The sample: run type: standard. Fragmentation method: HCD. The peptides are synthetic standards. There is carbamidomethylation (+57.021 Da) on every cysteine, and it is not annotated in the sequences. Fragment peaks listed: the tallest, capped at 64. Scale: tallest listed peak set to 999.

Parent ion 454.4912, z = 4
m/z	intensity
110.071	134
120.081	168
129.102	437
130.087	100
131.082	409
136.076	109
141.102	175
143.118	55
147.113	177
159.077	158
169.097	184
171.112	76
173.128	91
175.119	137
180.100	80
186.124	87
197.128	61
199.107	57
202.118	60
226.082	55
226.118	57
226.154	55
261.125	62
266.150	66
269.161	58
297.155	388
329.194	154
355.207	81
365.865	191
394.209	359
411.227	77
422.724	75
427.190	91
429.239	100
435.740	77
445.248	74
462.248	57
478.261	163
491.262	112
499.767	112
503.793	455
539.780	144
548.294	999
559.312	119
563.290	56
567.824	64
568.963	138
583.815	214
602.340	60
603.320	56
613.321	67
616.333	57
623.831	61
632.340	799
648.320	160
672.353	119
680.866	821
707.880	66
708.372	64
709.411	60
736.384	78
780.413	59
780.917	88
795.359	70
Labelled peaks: 110.071: Imm-H | 120.081: Imm-F | 131.082: a2 | 141.102: internal AP-CO | 159.077: b2 | 169.097: internal AP | 175.119: y1 | 226.118: internal QP | 266.150: internal PPA | 297.155: internal PAQ | 329.194: y3 | 365.865: y9^3 | 394.209: internal PAQP | 435.740: y7^2 | 491.262: internal PAQPP | 499.767: y8^2 | 539.780: y9-NH3^2 | 548.294: y9^2 | 583.815: y10^2 | 613.321: y5 | 623.831: y11-NH3^2 | 632.340: y11^2 | 672.353: y12-NH3^2 | 680.866: y12^2 | 736.384: y13-NH3^2 | 780.413: y14^2 | 780.917: y14^2+i
Candidate: SAPAQPPAPQTRHFPGR (confidence 99%)
Elemental formula: C80H123N27O22